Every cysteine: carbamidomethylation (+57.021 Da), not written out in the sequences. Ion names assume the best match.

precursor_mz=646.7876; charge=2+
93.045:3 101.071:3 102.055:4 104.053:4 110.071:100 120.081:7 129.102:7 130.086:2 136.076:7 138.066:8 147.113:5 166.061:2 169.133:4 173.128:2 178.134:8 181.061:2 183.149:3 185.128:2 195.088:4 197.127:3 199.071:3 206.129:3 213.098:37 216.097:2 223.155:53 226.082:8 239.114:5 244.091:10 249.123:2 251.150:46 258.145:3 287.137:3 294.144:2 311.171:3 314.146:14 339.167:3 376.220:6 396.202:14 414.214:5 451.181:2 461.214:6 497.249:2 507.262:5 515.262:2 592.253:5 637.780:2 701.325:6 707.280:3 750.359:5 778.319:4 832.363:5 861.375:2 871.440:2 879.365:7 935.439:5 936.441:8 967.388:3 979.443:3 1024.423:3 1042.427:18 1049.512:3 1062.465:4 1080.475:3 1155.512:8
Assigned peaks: y2+ (213.10), y3+ (314.15), y4+ (461.21), y5+ (592.25), y6+ (707.28), y7+ (778.32), y8+ (879.37), y9+ (1042.43), y10+ (1155.51), b2+ (251.15), b3+ (414.21), b4+ (515.26), b6+ (701.33), b7+ (832.36), b9+ (1080.48), y2-H2O+ (195.09), y9-H2O+ (1024.42), b3-H2O+ (396.20), b4-H2O+ (497.25), b9-H2O+ (1062.47), a2+ (223.16), precursor-H2O++ (637.78), internal TH (239.11), internal FT (249.12), internal YTAD (451.18), Imm-M (104.05), Imm-H (110.07), Imm-F (120.08), Imm-Y (136.08)
What it could be:
1) HLYTADMFTHG - almost certain
Molecular formula: C58H81N15O17S | Calculated mass: 1291.5656 Da | Error: -3.8 ppm | Cleavages seen: 9 of 10 | Source protein: Thioredoxin domain-containing protein 5 (TXNDC5, Q8NBS9) | Organism: Homo sapiens | Observed mass: 1291.561 Da | Order not fixed by the main ion series: H10-G11

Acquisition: The sample was prepared from Homo sapiens. The sample: strain: HCA2-hTert; material: primary fibroblasts; genotype: ATG7 knockout; treatment: heavy SILAC labeling (13C6 Arg, 13C6 Lys); time: 4 days of labeling; medium: SILAC MEM with 15% dialyzed FBS; setting: confluent quiescent culture. Fragmentation technique: HCD.